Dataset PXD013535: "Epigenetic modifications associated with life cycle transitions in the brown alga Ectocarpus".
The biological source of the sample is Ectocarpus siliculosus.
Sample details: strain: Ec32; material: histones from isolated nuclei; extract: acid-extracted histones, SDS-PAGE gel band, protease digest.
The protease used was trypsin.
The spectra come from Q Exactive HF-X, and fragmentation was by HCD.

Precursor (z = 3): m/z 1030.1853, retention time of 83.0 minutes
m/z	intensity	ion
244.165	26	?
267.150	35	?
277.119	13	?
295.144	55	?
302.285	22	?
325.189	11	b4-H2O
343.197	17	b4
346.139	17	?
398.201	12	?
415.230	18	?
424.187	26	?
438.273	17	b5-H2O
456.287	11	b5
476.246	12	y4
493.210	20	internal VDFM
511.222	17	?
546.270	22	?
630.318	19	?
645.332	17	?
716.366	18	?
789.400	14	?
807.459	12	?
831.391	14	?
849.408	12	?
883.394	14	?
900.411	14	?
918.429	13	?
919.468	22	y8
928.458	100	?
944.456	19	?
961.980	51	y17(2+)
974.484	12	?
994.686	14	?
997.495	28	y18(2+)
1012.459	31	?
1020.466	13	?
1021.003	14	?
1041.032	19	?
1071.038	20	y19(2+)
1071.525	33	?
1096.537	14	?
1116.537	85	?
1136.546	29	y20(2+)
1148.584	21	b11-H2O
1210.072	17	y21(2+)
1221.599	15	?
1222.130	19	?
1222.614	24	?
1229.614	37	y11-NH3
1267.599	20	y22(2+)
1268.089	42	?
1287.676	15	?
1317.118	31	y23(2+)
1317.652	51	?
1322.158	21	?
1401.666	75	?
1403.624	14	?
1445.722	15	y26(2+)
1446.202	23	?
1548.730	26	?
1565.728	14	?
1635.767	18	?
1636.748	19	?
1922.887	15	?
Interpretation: VVGSIVDFMFAPENHQAVIDKLSDAETR
Confidence: 0.90
Mods: none; Calculated mass: 3087.5335 Da; Precursor mass error: +0.2 ppm; Cleavages seen: 11 of 27; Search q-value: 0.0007; Protein match: mannitol 2-dehydrogenase (Esi_0135_0010, D7FJL9); Residues: 261-288; Protein's organism: Ectocarpus siliculosus; Stretches of unproven order: G3-S4, P12-D20, K21-D24, A25-R28